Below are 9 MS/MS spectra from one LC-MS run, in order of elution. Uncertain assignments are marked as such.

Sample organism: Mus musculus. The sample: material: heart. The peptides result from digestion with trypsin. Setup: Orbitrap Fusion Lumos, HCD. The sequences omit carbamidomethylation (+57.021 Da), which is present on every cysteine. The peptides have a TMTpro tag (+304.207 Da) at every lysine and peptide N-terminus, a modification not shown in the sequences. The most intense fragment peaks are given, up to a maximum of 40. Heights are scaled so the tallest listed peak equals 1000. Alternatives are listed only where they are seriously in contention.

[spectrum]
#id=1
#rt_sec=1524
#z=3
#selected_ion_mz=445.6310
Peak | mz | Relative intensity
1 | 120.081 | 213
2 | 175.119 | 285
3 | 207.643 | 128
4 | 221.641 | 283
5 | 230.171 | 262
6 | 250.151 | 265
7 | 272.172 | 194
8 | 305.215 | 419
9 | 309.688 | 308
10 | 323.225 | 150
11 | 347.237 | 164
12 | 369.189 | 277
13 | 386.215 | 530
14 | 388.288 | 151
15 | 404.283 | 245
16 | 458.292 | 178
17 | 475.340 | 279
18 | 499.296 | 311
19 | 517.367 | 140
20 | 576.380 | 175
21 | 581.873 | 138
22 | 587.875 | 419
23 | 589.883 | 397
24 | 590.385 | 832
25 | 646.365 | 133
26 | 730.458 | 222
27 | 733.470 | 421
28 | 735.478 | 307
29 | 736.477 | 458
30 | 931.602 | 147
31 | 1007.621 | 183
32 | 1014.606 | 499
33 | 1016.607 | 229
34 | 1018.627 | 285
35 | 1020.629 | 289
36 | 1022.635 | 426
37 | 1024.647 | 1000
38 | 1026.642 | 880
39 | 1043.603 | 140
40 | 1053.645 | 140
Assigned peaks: y1+ 175.119, whole tag 305.215, y4-NH3+ 369.189, y4+ 386.215, b1+ 404.283, b3++ 475.340, b2+ 517.367, y6+ 931.602
Matches:
- VLKPGGR, 0.98
Bond coverage: 4 of 6 | Source protein: 2-methoxy-6-polyprenyl-1,4-benzoquinol methylase, mitochondrial (Coq5, Q9CXI0)

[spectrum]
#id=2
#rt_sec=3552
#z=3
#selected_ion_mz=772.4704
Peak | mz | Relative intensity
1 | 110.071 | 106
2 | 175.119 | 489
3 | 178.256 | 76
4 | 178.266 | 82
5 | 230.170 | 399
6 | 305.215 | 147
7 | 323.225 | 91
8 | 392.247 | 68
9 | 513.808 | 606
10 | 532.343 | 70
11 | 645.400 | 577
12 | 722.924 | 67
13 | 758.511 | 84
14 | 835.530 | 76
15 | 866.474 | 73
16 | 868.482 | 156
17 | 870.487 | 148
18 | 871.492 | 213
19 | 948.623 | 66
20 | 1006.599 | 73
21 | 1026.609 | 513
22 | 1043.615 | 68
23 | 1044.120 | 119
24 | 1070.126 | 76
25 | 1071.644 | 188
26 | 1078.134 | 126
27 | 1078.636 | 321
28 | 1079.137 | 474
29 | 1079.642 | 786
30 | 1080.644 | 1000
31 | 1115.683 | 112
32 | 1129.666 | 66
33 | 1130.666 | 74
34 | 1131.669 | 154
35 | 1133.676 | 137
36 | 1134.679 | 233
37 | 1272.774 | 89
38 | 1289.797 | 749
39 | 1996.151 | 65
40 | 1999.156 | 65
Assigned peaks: y1+ 175.119, whole tag 305.215, b1+ 392.247, b4++ 513.808, y8++ 645.400, y4+ 835.530, y5+ 948.623, b4+ 1026.609, y8-NH3+ 1272.774, y8+ 1289.797
Matches:
- SKSDPIMLLKDR, 0.99
Bond coverage: 5 of 11 | Source protein: Pyruvate dehydrogenase E1 component subunit alpha, somatic form, mitochondrial (Pdha1, P35486)

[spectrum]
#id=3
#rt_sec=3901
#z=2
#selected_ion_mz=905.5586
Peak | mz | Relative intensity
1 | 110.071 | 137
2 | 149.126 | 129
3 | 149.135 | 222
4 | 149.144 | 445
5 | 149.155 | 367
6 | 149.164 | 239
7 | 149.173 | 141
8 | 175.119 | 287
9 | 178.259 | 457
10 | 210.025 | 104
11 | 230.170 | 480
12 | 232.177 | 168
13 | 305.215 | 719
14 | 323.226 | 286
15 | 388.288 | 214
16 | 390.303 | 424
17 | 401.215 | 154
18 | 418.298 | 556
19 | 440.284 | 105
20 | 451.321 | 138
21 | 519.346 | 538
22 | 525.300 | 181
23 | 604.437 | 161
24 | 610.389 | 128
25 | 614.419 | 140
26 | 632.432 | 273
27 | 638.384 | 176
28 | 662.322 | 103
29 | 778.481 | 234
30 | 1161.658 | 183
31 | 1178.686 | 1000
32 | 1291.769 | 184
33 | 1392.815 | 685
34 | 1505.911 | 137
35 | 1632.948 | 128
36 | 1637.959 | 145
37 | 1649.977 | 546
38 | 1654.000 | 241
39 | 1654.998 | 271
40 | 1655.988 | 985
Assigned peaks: y1+ 175.119, whole tag 305.215, a1+ 390.303, y3+ 401.215, b1+ 418.298, b2+ 519.346, a3+ 604.437, b3-H2O+ 614.419, b3+ 632.432, int PTFK 778.481, y7-NH3+ 1161.658, y7+ 1178.686, y8+ 1291.769, y9+ 1392.815
Matches:
- ITIPTFKPER, 0.98
Bond coverage: 5 of 9 | Source protein: Titin (Ttn, A2ASS6)

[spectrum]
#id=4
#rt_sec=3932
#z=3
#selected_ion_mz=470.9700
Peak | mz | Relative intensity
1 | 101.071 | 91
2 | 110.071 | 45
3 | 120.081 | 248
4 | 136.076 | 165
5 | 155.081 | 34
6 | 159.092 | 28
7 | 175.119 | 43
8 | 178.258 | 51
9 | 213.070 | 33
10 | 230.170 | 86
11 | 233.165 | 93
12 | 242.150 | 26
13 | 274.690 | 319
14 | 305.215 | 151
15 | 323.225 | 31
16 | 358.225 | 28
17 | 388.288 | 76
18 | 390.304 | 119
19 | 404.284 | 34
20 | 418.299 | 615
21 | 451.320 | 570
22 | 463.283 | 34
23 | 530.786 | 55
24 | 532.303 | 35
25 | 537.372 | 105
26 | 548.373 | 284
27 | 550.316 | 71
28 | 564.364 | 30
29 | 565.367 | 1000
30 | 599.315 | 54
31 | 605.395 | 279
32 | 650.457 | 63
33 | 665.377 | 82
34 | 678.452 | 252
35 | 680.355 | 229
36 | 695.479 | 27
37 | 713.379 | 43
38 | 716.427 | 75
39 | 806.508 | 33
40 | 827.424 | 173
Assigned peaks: Imm-Q 101.071, Imm-F 120.081, int GP 155.081, int LQ 242.150, y2++ 274.690, whole tag 305.215, a1+ 390.304, b1+ 418.299, y1+ 451.320, a2+ 537.372, y2+ 548.373, b2+ 565.367, y3+ 605.395, a3+ 650.457, b3+ 678.452, y4-NH3+ 716.427, b4+ 806.508
Matches:
- LFLQGPK, 0.99
Bond coverage: 6 of 6

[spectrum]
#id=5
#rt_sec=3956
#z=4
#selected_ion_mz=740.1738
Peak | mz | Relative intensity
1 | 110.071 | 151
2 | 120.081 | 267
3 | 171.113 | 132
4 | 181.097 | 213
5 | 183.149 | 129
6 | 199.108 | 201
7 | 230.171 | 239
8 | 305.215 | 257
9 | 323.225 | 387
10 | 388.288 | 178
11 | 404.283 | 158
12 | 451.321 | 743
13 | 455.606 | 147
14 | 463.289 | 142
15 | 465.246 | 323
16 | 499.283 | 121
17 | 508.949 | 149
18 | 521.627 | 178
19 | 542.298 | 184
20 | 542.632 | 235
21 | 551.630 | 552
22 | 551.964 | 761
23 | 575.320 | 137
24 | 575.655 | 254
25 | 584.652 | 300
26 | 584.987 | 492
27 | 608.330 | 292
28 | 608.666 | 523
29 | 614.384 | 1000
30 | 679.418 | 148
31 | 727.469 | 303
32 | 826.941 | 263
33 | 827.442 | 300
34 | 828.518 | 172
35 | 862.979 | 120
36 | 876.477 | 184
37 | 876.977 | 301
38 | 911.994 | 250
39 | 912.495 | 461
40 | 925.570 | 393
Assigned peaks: Imm-H 110.071, Imm-F 120.081, int VA 171.113, int PT-H2O 181.097, int PT 199.108, whole tag 305.215, b1+ 404.283, y1+ 451.321, y5++ 463.289, b9+++ 551.630, b9+++ iso1 551.964, b10+++ 584.652, b10+++ iso1 584.987, b11+++ 608.330, b11+++ iso1 608.666, y2+ 614.384, b4+ 679.418, y3+ 727.469, b9++ 826.941, b9++ iso1 827.442, y4+ 828.518, b10++ 876.477, b10++ iso1 876.977, b11++ 911.994, b11++ iso1 912.495, y5+ 925.570
Matches:
- VFGAHKDCEVAPLPTIYK, 0.99
Bond coverage: 10 of 17 | Source protein: Tripartite motif-containing protein 54 (Trim54, Q9ERP3)

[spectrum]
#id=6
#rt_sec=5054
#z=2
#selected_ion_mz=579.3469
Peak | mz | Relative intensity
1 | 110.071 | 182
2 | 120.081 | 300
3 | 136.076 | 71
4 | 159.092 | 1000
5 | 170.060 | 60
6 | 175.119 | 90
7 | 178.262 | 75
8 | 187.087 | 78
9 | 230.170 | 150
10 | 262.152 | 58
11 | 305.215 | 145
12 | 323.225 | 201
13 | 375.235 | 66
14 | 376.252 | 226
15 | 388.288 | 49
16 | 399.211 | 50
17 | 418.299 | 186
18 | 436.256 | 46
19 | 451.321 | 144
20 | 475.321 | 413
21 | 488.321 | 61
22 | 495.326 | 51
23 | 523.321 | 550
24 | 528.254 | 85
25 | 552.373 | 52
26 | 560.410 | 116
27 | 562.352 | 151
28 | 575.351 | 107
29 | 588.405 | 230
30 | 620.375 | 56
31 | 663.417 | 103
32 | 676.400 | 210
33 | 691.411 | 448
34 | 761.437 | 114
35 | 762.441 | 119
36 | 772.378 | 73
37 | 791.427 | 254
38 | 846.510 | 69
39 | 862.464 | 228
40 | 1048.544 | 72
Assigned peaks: no assignments
Matches: no peptide assigned

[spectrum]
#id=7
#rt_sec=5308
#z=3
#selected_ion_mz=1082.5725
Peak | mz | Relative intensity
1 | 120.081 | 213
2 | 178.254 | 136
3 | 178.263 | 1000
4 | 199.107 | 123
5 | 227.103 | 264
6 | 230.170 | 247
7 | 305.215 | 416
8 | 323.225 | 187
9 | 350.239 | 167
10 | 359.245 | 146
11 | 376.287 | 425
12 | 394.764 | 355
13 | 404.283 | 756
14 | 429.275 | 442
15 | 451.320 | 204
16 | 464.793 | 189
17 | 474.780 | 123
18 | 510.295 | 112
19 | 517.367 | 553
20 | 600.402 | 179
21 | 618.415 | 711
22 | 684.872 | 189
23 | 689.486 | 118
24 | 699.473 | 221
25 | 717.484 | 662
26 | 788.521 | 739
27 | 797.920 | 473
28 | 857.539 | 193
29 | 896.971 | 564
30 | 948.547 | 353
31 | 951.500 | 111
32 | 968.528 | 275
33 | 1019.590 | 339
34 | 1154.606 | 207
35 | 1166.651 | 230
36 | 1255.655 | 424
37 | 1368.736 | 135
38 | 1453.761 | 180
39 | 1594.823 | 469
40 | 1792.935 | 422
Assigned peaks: Imm-F 120.081, int PT 199.107, int EP 227.103, whole tag 305.215, a1+ 376.287, b1+ 404.283, y1+ 451.320, b2+ 517.367, b3-H2O+ 600.402, b3+ 618.415, y9++ 684.872, a4+ 689.486, b4-H2O+ 699.473, b4+ 717.484, b5+ 788.521, y11++ 797.920, y13++ 896.971, b6+ 948.547, y6-NH3+ 951.500, y6+ 968.528, b7+ 1019.590, y7+ 1154.606, b8+ 1166.651, y8+ 1255.655, y9+ 1368.736, b11+ 1453.761, y11+ 1594.823, y13+ 1792.935
Matches:
- VLTVACAFTGEPTPEITWSCGGRK, 0.99
Bond coverage: 15 of 23 | Source protein: Titin (Ttn, A2ASS6)

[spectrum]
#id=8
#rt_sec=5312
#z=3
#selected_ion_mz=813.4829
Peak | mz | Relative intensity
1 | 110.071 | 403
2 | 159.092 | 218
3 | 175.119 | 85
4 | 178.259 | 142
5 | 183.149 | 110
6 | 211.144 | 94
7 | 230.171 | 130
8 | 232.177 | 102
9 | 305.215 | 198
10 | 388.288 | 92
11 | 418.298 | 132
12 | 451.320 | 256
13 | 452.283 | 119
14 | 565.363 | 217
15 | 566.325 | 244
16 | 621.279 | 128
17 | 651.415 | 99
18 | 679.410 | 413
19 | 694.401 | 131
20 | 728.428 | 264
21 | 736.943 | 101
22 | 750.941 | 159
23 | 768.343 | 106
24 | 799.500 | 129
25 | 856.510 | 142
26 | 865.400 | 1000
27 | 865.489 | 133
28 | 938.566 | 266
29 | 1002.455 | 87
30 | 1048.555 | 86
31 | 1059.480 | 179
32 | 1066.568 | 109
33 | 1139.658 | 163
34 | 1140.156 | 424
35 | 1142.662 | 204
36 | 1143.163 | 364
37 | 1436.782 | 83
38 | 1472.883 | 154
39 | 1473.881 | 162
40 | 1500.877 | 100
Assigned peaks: whole tag 305.215, b1+ 418.298, y1+ 451.320, y2+ 565.363, b9++ 694.401, y3+ 728.428, b10++ 750.941, b4-NH3+ 799.500, y5+ 938.566, a10+ 1472.883, a10+ iso1 1473.881, b10+ 1500.877
Matches:
- LLERPPEFTLPLYNK, 0.99
Bond coverage: 6 of 14 | Source protein: Titin (Ttn, A2ASS6)

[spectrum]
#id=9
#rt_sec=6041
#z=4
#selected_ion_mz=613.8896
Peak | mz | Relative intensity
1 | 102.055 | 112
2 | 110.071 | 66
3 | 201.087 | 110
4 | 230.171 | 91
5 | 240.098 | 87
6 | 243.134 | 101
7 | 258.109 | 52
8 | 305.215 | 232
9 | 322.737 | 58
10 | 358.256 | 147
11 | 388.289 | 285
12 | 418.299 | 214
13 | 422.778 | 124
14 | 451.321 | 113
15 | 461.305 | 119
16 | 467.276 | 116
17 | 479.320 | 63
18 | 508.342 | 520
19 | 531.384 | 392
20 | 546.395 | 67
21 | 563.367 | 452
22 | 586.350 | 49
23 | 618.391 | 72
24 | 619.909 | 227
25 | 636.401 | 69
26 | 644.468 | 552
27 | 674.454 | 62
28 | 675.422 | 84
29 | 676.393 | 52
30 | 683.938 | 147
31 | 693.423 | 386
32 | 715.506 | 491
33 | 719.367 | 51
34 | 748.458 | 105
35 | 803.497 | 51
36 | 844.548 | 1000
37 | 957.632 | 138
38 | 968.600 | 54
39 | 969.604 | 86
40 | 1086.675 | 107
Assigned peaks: Imm-E 102.055, int AE 201.087, int EQ-H2O 240.098, int EL 243.134, int EQ 258.109, whole tag 305.215, b1+ 418.299, y1+ 451.321, y2+ 508.342, b2+ 531.384, int LK 546.395, y5++ 563.367, y3-H2O+ 618.391, y6++ 619.909, y3+ 636.401, b3+ 644.468, int QLK 674.454, y7-NH3++ 675.422, y4-NH3+ 676.393, y7++ 683.938, y4+ 693.423, b4+ 715.506, y8++ 748.458, int EQLK 803.497, b5+ 844.548, b6+ 957.632, b7+ 1086.675
Matches:
- ILLAELEQLKGQGK, 0.99
Bond coverage: 13 of 13 | Source protein: Vimentin (Vim, P20152)